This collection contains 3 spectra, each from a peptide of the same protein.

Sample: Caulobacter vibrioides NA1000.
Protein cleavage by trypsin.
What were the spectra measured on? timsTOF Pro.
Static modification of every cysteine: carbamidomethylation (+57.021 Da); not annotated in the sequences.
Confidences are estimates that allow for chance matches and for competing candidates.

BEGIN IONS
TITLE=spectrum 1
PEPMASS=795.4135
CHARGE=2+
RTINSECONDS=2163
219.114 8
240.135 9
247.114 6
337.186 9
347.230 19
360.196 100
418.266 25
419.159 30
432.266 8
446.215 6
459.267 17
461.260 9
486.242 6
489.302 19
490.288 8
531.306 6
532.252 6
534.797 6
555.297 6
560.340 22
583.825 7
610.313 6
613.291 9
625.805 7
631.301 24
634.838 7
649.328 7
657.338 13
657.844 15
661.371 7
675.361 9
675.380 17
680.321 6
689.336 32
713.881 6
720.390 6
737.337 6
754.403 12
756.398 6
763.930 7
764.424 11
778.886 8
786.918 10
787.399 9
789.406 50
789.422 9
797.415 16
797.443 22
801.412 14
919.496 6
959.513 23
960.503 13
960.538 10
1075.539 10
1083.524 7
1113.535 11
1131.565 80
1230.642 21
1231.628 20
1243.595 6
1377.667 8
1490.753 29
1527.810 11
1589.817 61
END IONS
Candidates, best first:
  VLM(ox)VGDGLNDAAALSK (0.99)
Annotated peaks: 347.230 is y3, 418.266 is y4, 489.302 is y5, 560.340 is y6, 675.361 is y7, 789.406 is y8, 959.513 is y10, 1131.565 is y12, 1230.642 is y13, 1377.667 is y14, 689.336 is y14 2+, 1490.753 is y15, 360.196 is b3, 459.267 is b4, 631.301 is b6, 801.412 is b8, 1243.595 is b13, 657.338 is y14-CH4SO 2+, 680.321 is y14-H2O 2+, 1083.524 is b11-H2O, 1589.817 is precursor, 419.159 is M(ox)VGD internal, 657.844 is y14-CH4SO 2+ isotope

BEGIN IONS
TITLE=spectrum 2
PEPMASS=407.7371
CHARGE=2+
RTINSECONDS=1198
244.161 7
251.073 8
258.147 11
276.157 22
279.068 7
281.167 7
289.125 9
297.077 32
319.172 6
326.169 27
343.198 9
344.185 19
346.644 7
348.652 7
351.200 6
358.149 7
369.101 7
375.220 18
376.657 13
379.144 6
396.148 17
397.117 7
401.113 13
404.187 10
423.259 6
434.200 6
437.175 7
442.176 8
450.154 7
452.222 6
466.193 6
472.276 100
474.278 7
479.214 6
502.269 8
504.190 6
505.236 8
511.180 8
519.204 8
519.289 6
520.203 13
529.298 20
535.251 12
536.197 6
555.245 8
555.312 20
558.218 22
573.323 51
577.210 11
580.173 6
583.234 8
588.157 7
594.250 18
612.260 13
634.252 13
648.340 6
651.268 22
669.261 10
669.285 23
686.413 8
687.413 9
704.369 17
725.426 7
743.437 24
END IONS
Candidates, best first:
  AGLTPVEK (0.99)
Annotated peaks: 276.157 is y2, 375.220 is y3, 472.276 is y4, 573.323 is y5, 686.413 is y6, 743.437 is y7, 343.198 is b4, 258.147 is y2-H2O, 555.312 is y5-H2O, 725.426 is y7-H2O, 326.169 is PVE internal

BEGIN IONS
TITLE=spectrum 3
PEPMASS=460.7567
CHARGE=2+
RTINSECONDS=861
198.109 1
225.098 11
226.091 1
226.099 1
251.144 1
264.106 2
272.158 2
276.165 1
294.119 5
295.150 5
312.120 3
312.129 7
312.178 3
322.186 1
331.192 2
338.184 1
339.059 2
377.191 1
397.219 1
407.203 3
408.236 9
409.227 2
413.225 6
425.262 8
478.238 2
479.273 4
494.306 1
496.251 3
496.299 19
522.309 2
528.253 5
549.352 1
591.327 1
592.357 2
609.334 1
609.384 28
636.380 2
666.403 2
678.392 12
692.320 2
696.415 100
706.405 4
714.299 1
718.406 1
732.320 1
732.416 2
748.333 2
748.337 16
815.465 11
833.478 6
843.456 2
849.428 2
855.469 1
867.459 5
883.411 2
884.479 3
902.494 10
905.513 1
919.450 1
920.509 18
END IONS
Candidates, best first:
  SHSLALHR (0.99)
Annotated peaks: 312.178 is y2, 425.262 is y3, 496.299 is y4, 609.384 is y5, 696.415 is y6, 833.478 is y7, 225.098 is b2, 312.129 is b3, 496.251 is b5, 609.334 is b6, 295.150 is y2-NH3, 408.236 is y3-NH3, 479.273 is y4-NH3, 592.357 is y5-NH3, 815.465 is y7-H2O, 294.119 is b3-H2O, 407.203 is b4-H2O, 478.238 is b5-H2O, 591.327 is b6-H2O, 920.509 is precursor, 272.158 is SLA internal, 322.186 is ALH internal, 338.184 is HSL internal

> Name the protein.
E1-E2 cation pump ATPase fixI (fixI, A0A0H3C6P0).

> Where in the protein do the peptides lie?
SHSLALHR (2-9), AGLTPVEK (591-598), VLMVGDGLNDAAALSK (612-627).

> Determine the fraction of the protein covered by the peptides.
The coverage comes to 32 of 724 residues, or 4%.